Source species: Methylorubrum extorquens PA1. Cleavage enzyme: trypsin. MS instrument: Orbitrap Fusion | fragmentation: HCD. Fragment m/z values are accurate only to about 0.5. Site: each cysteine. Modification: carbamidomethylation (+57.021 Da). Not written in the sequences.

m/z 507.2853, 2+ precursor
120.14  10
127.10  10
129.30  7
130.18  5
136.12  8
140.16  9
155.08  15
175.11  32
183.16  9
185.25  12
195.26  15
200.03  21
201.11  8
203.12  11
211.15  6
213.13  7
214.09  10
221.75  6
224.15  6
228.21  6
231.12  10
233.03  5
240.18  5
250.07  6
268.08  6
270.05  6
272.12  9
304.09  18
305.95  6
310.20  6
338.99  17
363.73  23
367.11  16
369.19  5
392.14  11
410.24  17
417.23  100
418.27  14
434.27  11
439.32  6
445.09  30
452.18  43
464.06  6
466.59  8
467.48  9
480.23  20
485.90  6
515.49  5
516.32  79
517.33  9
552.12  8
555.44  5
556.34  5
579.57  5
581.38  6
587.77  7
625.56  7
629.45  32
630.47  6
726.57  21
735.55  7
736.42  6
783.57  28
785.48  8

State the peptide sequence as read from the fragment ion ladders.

The precursor sits at m/z 507.2853 with charge 2+, so the neutral mass is 1012.556 Da.

y series, read from the C-terminus, starting from water plus a proton (19.018):
y1 175.11: +156.09 = R
y2 304.09: +128.98 = E
y3 417.23: +113.14 = L/I
y4 516.32: +99.09 = V
y5 629.45: +113.13 = L/I
y6 726.57: +97.12 = P
y7 783.57: +57.00 = G
The whole peptide (MH+) lies 229.99 above the last y ion, matching a gap consistent with D + D, or E + T, or M + V

So far the sequence reads (229.99 Da)GPLVLER, with masses in place of the unread parts. I and L are not distinguished.

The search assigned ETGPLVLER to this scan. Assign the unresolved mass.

Gap 229.99 -> ET (230.090)
Peptide mass: 1012.555 Da (calculated).

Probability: 0.99
Fragment assignments: 175.11 = y1 | 203.12 = a2 | 213.13 = b2-H2O | 231.12 = b2 | 270.05 = b3-H2O | 304.09 = y2 | 363.73 = y6++ | 367.11 = b4-H2O | 417.23 = y3 | 418.27 = y3 isotope | 480.23 = b5-H2O | 516.32 = y4 | 517.33 = y4 isotope | 629.45 = y5 | 630.47 = y5 isotope | 726.57 = y6 | 783.57 = y7